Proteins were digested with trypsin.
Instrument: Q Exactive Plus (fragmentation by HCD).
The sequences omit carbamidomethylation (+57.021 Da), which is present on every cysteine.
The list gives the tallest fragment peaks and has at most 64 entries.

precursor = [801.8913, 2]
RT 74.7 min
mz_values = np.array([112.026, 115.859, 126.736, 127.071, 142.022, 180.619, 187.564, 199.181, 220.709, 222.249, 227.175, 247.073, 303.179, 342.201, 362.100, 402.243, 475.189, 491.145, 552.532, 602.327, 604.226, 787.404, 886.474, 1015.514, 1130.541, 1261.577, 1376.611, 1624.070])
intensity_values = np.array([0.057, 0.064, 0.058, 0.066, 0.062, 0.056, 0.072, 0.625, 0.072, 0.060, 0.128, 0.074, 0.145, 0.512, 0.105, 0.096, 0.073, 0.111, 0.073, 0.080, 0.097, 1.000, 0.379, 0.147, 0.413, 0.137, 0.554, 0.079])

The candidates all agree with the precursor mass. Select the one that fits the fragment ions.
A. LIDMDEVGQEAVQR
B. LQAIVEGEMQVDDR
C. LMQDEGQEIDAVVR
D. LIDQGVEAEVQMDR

Best fit: A

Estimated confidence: 0.99
Assigned peaks:
a2: 199.181
b2: 227.175
int DM: 247.073
y2: 303.179
b3: 342.201
int DMD: 362.100
y3: 402.243
int DMDE: 491.145
y5: 602.327
y7: 787.404
y8: 886.474
y9: 1015.514
y10: 1130.541
y11: 1261.577
y12: 1376.611